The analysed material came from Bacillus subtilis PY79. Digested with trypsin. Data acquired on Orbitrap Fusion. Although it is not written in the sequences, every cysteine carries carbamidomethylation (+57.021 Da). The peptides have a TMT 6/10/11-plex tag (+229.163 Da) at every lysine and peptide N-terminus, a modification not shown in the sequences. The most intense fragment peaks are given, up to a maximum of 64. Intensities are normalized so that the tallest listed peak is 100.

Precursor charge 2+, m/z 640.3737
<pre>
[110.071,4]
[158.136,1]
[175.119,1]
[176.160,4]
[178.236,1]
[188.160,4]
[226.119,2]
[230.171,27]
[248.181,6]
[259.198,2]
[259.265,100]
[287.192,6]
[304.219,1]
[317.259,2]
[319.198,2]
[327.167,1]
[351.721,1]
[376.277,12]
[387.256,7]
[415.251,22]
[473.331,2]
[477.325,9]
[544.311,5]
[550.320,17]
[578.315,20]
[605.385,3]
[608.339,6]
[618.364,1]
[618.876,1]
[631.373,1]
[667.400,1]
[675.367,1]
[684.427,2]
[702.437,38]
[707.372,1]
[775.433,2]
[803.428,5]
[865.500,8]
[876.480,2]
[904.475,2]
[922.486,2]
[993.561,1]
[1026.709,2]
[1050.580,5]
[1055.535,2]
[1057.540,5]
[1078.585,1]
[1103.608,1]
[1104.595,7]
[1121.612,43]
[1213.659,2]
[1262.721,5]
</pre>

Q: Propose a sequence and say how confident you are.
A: GQYPQTK
Confidence: confident
Competing matches: none

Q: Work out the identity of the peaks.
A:
702.437,y4
230.171,intact tag
415.251,b2
578.315,b3
550.320,a3
376.277,y1
477.325,y2
865.500,y5
387.256,a2
287.192,b1
803.428,b5
605.385,y3
876.480,a6
775.433,a5
259.198,a1
684.427,y4-H2O
904.475,b6
327.167,internal-PQT
993.561,y6
351.721,y4^2
675.367,b4
631.373,p-H2O^2

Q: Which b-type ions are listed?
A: b1, b2, b3, b4, b5 and b6.

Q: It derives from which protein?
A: N-acetyl-gamma-glutamyl-phosphate reductase (argC, P23715), residues 278 to 284.